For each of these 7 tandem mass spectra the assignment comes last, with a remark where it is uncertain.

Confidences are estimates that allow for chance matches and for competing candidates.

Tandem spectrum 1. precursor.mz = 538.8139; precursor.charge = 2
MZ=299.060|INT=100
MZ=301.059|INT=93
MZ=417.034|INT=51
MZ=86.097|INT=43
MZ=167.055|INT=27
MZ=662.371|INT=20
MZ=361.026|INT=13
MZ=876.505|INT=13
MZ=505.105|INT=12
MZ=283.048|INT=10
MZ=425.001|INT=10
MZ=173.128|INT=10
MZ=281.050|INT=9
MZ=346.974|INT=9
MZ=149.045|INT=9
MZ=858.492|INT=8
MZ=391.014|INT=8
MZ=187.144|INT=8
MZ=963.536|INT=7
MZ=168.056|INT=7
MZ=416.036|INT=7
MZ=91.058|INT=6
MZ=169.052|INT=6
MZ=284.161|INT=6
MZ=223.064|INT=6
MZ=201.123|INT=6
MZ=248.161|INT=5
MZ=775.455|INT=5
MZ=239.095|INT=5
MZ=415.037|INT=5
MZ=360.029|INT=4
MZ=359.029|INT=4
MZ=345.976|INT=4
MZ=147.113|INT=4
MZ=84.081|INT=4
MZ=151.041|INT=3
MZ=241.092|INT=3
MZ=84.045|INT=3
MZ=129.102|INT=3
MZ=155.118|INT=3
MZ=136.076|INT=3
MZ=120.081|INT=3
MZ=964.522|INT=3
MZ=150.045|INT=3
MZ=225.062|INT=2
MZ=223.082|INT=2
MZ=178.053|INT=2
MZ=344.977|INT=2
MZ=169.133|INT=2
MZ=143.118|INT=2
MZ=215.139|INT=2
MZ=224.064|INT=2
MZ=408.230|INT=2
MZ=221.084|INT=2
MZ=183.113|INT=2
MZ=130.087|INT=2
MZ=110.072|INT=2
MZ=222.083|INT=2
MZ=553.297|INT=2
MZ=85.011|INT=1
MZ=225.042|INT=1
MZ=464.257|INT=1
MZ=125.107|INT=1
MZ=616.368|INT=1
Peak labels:
y1	147.113
y2	248.161
y6	662.371
y7	775.455
y8	876.505
y9	963.536
b2	201.123
y1-H2O	129.102
y1-NH3	130.087
y8-H2O	858.492
b2-H2O	183.113
b3-H2O	284.161
a2	173.128
imm K-NH3	84.081
imm L/I	86.097
Proposed sequence: LSTLSS(fo)LVTK
How sure: 0.45
Alternatives: LSTLS(fo)SLVTK (0.45); something unlisted (0.10)
The peaks do not settle the modification site.
Precursor neutral mass: 1075.613 Da

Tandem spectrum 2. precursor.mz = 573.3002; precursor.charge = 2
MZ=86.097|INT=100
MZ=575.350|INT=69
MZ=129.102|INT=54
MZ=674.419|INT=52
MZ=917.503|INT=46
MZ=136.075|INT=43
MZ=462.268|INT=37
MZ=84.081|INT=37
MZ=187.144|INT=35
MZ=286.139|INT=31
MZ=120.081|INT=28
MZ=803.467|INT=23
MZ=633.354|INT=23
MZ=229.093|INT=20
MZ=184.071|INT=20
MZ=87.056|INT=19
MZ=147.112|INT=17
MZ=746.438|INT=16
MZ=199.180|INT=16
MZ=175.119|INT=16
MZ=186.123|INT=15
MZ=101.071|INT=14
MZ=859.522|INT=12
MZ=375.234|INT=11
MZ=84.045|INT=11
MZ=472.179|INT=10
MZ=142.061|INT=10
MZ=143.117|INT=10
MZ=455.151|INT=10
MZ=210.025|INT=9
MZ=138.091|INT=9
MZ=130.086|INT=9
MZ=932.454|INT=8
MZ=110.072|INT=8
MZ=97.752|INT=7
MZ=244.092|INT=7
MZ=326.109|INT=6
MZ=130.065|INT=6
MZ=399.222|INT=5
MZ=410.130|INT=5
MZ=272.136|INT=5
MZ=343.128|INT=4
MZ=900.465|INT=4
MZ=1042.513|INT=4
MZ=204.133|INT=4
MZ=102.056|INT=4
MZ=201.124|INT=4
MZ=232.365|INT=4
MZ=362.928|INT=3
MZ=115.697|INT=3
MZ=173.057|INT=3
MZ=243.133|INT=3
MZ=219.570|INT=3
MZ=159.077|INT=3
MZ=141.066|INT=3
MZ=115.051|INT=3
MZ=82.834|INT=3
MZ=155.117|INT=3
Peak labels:
y1	175.119
y3	375.234
y4	462.268
y5	575.350
y6	674.419
y7	803.467
y8	917.503
b1	115.051
b2	229.093
b4	472.179
b3-NH3	326.109
b4-NH3	455.151
a1	87.056
int. LS	201.124
int. NE	244.092
imm E-H2O	84.045
imm L/I	86.097
imm E	102.056
Proposed sequence: (cam)-GNNEVLSSLR
How sure: 0.65
Alternatives: something unlisted (0.35)
Precursor neutral mass: 1144.586 Da

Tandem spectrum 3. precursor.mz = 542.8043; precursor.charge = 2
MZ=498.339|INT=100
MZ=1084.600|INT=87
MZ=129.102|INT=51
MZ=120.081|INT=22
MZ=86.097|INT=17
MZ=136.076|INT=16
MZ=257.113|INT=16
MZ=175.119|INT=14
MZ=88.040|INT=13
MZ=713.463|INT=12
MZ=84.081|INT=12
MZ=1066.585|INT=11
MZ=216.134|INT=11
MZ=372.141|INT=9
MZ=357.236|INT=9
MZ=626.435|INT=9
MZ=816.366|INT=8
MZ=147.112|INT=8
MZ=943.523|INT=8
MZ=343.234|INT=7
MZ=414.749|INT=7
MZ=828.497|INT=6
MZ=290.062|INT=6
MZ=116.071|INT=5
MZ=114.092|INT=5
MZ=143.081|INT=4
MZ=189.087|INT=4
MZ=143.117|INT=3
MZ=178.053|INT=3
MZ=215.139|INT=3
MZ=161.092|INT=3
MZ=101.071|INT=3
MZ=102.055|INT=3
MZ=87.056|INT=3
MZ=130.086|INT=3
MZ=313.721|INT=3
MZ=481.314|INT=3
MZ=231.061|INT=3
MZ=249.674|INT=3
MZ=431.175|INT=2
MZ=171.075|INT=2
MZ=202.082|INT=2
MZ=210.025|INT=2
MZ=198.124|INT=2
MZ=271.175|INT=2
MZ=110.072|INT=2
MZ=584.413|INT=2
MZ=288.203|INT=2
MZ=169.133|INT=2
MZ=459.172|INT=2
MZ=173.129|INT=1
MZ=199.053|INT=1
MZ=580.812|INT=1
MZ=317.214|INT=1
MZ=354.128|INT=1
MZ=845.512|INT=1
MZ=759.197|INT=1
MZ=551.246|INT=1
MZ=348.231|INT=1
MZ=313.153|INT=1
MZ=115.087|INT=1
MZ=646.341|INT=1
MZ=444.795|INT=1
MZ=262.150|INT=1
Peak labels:
y1	175.119
y2	288.203
y4	498.339
y4²⁺	249.674
y5	626.435
y5²⁺	313.721
y6	713.463
y6²⁺	357.236
y7	828.497
y7²⁺	414.749
y8	943.523
b2	257.113
b3	372.141
b4	459.172
y2-NH3	271.175
y4-NH3	481.314
y6-H2O²⁺	348.231
b3-H2O	354.128
a1	114.092
a4	431.175
prec	1084.600
int. SK-H2O	198.124
int. SK	216.134
int. DD	231.061
imm K-NH3	84.081
imm L/I	86.097
imm D	88.040
Proposed sequence: (fo)-IDDSKPILR
How sure: 0.90
Alternatives: n/a
Monoisotopic mass: 1083.5924 Da | Precursor error: +1.5 ppm | Backbone bonds with an ion: 7 of 8 | Precursor neutral mass: 1083.594 Da

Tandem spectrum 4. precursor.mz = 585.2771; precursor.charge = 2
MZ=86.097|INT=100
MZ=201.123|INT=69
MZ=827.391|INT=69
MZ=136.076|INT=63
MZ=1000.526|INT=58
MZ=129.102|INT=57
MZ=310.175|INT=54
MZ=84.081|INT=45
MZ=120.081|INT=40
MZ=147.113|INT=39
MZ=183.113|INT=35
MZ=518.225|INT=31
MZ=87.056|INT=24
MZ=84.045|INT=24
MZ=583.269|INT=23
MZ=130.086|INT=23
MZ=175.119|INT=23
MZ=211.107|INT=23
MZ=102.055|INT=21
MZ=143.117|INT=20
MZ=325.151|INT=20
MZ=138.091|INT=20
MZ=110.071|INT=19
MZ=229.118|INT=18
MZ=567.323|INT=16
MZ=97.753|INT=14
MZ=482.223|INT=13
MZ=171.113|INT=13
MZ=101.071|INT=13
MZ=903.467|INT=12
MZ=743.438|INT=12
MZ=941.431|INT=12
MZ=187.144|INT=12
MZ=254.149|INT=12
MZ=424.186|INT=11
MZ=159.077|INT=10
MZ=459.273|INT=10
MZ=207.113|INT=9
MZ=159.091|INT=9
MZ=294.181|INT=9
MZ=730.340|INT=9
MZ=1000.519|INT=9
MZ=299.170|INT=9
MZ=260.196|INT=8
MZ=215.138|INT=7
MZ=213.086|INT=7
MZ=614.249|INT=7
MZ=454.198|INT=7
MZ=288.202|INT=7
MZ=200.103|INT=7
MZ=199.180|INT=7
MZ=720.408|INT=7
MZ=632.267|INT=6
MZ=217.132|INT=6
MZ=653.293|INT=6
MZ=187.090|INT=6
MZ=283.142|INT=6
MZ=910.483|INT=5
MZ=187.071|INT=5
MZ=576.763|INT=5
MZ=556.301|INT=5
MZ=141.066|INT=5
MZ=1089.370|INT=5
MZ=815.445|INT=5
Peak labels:
y1	147.113
y2	310.175
y4	482.223
y5	583.269
y6	730.340
y7	827.391
y8	941.431
b2	229.118
y1-H2O	129.102
y1-NH3	130.086
b2-H2O	211.107
b3-H2O	325.151
a1	102.055
a2	201.123
prec-NH3²⁺	576.763
int. PFTGN(deam)	518.225
imm E-H2O	84.045
imm K-NH3	84.081
imm N	87.056
imm F	120.081
imm Y	136.076
Proposed sequence: EVNPFTGN(deam)YK
How sure: 0.98
Alternatives: n/a
Monoisotopic mass: 1168.5401 Da | Precursor error: -0.3 ppm | Backbone bonds with an ion: 7 of 9 | Precursor neutral mass: 1168.540 Da

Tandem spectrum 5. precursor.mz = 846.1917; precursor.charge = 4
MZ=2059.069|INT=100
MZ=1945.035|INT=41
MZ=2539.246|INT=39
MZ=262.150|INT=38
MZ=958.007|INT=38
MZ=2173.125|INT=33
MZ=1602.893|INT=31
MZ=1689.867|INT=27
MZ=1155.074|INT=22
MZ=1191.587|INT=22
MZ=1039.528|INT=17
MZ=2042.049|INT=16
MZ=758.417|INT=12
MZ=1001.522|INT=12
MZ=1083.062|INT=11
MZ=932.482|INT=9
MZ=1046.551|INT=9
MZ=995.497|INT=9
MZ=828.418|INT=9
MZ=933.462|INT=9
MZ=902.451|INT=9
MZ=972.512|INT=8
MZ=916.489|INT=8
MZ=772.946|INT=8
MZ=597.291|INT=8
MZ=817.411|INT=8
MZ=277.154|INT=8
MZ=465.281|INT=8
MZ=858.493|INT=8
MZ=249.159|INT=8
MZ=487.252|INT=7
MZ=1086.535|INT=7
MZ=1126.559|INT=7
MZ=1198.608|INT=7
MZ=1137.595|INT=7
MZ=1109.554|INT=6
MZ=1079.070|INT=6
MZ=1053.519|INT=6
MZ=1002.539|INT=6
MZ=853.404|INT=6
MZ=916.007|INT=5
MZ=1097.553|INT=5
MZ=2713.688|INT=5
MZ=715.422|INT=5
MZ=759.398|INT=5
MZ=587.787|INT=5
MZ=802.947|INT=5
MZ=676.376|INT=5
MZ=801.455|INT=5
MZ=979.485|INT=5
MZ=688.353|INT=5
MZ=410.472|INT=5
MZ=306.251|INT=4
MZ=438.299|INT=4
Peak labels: none
Proposed sequence: none found
Precursor neutral mass: 3380.738 Da

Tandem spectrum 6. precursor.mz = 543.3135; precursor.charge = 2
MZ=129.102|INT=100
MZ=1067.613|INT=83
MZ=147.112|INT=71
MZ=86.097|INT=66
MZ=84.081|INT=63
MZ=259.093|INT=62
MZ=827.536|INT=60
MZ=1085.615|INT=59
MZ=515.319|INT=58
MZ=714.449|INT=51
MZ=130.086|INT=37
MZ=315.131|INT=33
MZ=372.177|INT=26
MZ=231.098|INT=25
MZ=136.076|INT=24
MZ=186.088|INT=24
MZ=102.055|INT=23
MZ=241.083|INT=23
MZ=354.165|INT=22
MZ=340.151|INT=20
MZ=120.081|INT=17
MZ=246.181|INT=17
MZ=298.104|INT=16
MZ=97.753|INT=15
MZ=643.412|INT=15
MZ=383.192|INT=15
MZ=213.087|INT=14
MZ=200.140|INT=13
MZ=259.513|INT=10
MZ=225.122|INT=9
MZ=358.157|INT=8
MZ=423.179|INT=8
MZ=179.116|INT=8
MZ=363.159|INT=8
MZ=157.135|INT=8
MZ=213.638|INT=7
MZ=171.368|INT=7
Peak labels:
y1	147.112
y2	246.181
y5	515.319
y6	643.412
y7	714.449
y8	827.536
b2	259.093
b3	372.177
y1-H2O	129.102
y1-NH3	130.086
b2-H2O	241.083
b3-H2O	354.165
a1	102.055
a2	231.098
prec	1085.615
int. AK	200.140
imm K-NH3	84.081
imm L/I	86.097
Proposed sequence: EELAKPATVK
How sure: 0.99
Alternatives: n/a
Monoisotopic mass: 1084.6128 Da | Precursor error: -0.3 ppm | Backbone bonds with an ion: 6 of 9 | Precursor neutral mass: 1084.612 Da

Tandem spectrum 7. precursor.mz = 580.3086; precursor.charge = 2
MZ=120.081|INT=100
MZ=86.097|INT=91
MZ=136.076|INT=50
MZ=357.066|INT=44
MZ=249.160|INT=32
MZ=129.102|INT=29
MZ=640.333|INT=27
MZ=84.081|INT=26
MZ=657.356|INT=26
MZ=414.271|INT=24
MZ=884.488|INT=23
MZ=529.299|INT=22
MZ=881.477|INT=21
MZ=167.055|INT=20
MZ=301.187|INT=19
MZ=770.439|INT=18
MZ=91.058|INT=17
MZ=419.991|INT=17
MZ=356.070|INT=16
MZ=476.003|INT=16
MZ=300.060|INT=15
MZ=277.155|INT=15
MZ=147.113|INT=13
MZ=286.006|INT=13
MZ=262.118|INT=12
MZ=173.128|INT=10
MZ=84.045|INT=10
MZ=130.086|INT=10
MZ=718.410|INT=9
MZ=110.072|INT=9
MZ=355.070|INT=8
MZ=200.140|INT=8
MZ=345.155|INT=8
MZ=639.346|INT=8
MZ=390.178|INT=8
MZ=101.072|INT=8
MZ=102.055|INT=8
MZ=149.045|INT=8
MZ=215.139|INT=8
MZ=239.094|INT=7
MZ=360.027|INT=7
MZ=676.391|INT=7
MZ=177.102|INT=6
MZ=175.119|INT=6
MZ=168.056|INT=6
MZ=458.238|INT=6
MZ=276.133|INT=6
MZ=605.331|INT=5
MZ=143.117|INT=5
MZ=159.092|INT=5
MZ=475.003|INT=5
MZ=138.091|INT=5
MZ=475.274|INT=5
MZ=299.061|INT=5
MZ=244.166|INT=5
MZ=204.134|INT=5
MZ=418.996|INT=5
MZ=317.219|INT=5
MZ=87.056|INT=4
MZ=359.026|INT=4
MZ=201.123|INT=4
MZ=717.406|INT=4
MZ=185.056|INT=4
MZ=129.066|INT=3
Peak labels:
y1	147.113
y2	244.166
y3	301.187
y4	414.271
y5	529.299
y6	657.356
y7	770.439
y8	884.488
b2	129.066
b3	276.133
b4	390.178
y1-H2O	129.102
y1-NH3	130.086
y6-NH3	640.333
a2	101.072
int. FN	262.118
imm Q-NH3	84.045
imm K-NH3	84.081
imm L/I	86.097
imm N	87.056
imm F	120.081
Proposed sequence: AGFNIQN(deam)LGPK
How sure: 0.99
Alternatives: n/a
Monoisotopic mass: 1158.6033 Da | Precursor error: -0.6 ppm | Backbone bonds with an ion: 9 of 10 | Precursor neutral mass: 1158.603 Da

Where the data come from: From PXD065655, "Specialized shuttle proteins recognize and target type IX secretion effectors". Sample from Flavobacterium johnsoniae. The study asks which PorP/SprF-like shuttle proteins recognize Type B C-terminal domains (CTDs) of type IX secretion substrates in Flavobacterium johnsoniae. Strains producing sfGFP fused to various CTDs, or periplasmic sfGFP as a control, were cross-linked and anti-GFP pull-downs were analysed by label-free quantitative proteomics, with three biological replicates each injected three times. Cells cross-linked with DSSO, lysed in DDM, anti-GFP agarose pull-down, short SDS-PAGE stacking, in-gel trypsin digest; nanoLC C18 50 cm, Q Exactive Plus, data-dependent top-10 HCD, label-free quantification. The proteins had been digested by trypsin. Instrument: Q Exactive Plus. Charge deconvolution was applied to those fragments whose charge was readable.